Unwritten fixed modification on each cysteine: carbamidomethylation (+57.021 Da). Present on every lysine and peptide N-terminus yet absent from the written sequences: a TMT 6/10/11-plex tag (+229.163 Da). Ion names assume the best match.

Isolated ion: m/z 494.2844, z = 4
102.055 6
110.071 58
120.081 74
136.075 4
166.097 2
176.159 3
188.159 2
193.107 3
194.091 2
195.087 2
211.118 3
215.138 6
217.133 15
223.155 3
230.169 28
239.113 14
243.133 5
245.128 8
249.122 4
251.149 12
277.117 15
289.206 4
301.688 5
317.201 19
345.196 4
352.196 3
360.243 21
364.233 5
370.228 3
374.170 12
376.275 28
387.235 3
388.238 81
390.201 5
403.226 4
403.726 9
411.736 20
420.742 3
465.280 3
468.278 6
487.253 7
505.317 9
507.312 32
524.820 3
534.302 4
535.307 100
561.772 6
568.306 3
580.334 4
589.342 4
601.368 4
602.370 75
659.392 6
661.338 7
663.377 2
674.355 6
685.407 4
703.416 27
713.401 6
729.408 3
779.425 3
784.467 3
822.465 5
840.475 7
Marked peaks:
mz,ion
102.055,immonium E
110.071,immonium H
120.081,immonium F
211.118,internal HT-CO
215.138,internal EL-CO
217.133,internal FP-CO
223.155,internal LH-CO
230.169,intact tag
239.113,internal HT
243.133,internal EL
245.128,internal FP
249.122,internal FE-CO
251.149,internal LH
277.117,internal FE
289.206,a1+
301.688,y3++
317.201,b1+
352.196,internal LHT
360.243,a2+
364.233,internal LLH
370.228,b2-H2O+
374.170,internal PFE
376.275,y1+
388.238,b2+
390.201,internal FEL
411.736,y5-H2O++
420.742,y5++
465.280,internal LLHT
468.278,y6-H2O++
487.253,internal PFEL
505.317,y2+
507.312,a3+
524.820,y7-H2O++
535.307,b3+
589.342,y8-H2O++
602.370,y3+
685.407,y4-H2O+
703.416,y4+
779.425,b5+
822.465,y5-H2O+
840.475,y5+
Assignment: SAFPFELLHTPEK
Match probability: 0.99
PTMs: only the fixed ones | Elemental formula: C88[13C]8H146N18[15N]2O24 | Explained intensity: 89% | Bond coverage: 9 of 12 | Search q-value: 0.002 | From protein: Epoxide hydrolase 1 (EPHX1, P07099) | Position in protein: 399-411 | Cleavage: one end was not made by the enzyme | Order not fixed by the main ion series: P4-F5, E6-L8

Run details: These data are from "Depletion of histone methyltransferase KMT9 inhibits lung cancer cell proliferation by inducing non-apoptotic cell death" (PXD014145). The sample was sourced from Homo sapiens. Recorded for this sample: strain: A549; material: cells; time: 3 days after transfection; medium: DMEM with 10% fetal calf serum; mixed conditions: siControl and siKMT9alpha knock-down, 4 replicates each. Digest: trypsin. Tandem mass spectra were obtained on Q Exactive by means of HCD fragmentation.